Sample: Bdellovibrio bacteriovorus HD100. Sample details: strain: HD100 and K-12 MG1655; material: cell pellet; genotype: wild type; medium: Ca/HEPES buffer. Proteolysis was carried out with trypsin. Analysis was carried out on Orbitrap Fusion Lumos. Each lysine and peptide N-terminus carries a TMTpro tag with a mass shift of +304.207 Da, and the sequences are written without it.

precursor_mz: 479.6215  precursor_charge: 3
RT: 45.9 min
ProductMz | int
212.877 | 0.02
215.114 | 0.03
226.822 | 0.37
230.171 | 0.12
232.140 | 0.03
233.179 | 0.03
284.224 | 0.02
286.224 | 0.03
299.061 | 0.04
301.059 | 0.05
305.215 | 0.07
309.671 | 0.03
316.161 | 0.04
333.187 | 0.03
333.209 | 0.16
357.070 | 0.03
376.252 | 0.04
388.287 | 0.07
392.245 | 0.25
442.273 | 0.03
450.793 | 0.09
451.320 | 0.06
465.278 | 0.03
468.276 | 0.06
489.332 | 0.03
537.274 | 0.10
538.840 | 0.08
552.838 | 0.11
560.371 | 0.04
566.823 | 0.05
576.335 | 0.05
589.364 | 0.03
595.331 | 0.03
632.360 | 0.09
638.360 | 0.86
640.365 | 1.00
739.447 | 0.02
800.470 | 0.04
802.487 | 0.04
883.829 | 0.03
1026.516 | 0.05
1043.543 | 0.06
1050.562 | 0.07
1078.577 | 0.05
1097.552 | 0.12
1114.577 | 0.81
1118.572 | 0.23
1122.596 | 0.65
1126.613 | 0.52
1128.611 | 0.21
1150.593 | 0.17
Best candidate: YKGFTGR
Confidence in the match: 0.90
Competing matches: none
Mods: only the fixed ones
Calculated monoisotopic mass: 1435.8433 Da
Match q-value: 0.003
Protein's organism: Bdellovibrio bacteriovorus
Measured neutral mass: 1435.843 Da
Residues the ladder does not order: G3-F4, G6-R7
Ion assignments:
| m/z | ion |
|---|---|
| 552.838 | b(4) 2+ |
| 537.274 | y(5) |
| 450.793 | b(2) 2+ |
| 305.215 | cleaved tag |
| 468.276 | b(1) |
| 316.161 | y(3)-NH3 |
| 333.187 | y(3) |
| 215.114 | y(2)-NH3 |
| 232.140 | y(2) |